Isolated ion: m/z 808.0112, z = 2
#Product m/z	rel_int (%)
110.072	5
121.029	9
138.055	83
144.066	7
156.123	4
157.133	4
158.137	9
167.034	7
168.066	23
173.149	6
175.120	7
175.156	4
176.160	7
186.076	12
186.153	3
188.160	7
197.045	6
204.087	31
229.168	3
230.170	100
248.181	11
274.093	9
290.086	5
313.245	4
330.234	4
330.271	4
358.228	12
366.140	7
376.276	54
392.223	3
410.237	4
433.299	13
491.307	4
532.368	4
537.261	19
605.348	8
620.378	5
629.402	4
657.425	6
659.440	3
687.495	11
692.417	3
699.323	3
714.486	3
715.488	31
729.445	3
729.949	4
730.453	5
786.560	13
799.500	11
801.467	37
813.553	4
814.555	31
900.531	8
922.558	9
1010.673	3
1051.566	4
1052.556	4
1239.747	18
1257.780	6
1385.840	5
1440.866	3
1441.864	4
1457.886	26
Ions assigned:
230.170: whole tag
376.276: y1+
801.467: y5+
715.488: b2+
814.555: b3+
1239.747: b7+
786.560: a3+
358.228: b1+
687.495: a2+
799.500: prec-NH3++
900.531: y6+
605.348: y3+
1257.780: y7+
620.378: b7++
491.307: y2+
330.234: a1+
629.402: y7++
410.237: VPVN internal
1010.673: b5+
Call: (+229.16)-QK(+229.16)VPVNDK(+229.16), probability 0.99
PTMs: a TMT 6/10/11-plex tag on the N-terminus, a TMT 6/10/11-plex tag on K2 and a TMT 6/10/11-plex tag on K8
Chemical formula: C64[13C]12H130N15[15N]3O19
Explained intensity: 47%
Bond coverage: 6 of 7
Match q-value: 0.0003
Protein match: Haptoglobin (HP, Q2TBU0)
Location: 249-256
Species: Bos taurus
Precursor neutral mass: 1614.008 Da
Residues whose order the peaks leave open: P4-V5

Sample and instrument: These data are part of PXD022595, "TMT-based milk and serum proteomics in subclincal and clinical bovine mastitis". organism=Bos taurus. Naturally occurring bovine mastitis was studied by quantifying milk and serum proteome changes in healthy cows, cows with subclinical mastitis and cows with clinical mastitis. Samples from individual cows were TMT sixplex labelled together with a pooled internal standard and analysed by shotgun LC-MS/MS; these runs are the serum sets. Experimental condition: material: serum. Protease for the digest: trypsin. The mass spectrometer used for acquisition was Q Exactive.